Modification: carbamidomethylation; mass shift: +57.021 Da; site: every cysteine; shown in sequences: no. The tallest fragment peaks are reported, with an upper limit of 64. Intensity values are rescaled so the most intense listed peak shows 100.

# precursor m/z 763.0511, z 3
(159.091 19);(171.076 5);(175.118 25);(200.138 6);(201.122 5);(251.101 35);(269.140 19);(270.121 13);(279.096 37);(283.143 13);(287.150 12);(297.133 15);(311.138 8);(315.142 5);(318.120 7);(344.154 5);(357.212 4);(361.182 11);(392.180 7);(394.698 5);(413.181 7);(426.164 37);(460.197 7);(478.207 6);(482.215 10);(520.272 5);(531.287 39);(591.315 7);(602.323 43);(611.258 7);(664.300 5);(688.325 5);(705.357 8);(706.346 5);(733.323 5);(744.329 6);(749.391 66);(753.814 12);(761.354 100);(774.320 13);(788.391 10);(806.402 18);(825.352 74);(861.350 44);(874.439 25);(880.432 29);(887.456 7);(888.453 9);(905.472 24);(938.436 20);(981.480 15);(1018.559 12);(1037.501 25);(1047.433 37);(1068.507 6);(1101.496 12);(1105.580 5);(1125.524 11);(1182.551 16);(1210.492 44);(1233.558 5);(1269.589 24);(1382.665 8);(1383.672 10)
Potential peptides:
1) KDLYANTVLSGGSTMFAGIADR - 99%
Chemical formula: C99H159N27O33S
Calculated monoisotopic mass: 2286.1314 Da
Error: +0.0 ppm
Share of listed intensity explained: 48%
Backbone bonds with an ion: 17 of 21
Precursor neutral mass: 2286.131 Da
Fragment annotation:
(159.091 19) "?";(171.076 5) "?";(175.118 25) "y1";(200.138 6) "?";(201.122 5) "TV internal";(251.101 35) "?";(269.140 19) "?";(270.121 13) "?";(279.096 37) "?";(283.143 13) "?";(287.150 12) "b5-H2O++";(297.133 15) "?";(311.138 8) "?";(315.142 5) "?";(318.120 7) "?";(344.154 5) "y3-NH3";(357.212 4) "b3";(361.182 11) "y3";(392.180 7) "DLY internal";(394.698 5) "b7-H2O++";(413.181 7) "?";(426.164 37) "?";(460.197 7) "?";(478.207 6) "?";(482.215 10) "?";(520.272 5) "b4";(531.287 39) "y5";(591.315 7) "b5";(602.323 43) "y6";(611.258 7) "?";(664.300 5) "?";(688.325 5) "b6-NH3";(705.357 8) "b6";(706.346 5) "?";(733.323 5) "?";(744.329 6) "?";(749.391 66) "y7";(753.814 12) "?";(761.354 100) "b15-NH3++";(774.320 13) "?";(788.391 10) "b7-H2O";(806.402 18) "b7";(825.352 74) "?";(861.350 44) "?";(874.439 25) "?";(880.432 29) "y8";(887.456 7) "b8-H2O";(888.453 9) "b8-NH3";(905.472 24) "b8";(938.436 20) "?";(981.480 15) "y9";(1018.559 12) "b9";(1037.501 25) "?";(1047.433 37) "?";(1068.507 6) "y10";(1101.496 12) "?";(1105.580 5) "b10";(1125.524 11) "y11";(1182.551 16) "y12";(1210.492 44) "?";(1233.558 5) "?";(1269.589 24) "y13";(1382.665 8) "y14";(1383.672 10) "y14 M+1"
Probably co-isolated: QWYWSYEFCR (2+), giving b2 315.142 | b3 478.207 | y3 482.215 | y4 611.258 | y5 774.320 | y6 861.350 | y7 1047.433 | y8 1210.492

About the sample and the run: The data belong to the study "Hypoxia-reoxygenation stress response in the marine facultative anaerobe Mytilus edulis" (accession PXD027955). The analysed material came from Mytilus edulis. Conditions of this sample: material: digestive gland mitochondria; extract: phosphoprotein enrichment; treatment: hypoxia-reoxygenation (10 min anoxia, 15 min reoxygenation). Digestion protease: trypsin. Acquisition was done on Q Exactive.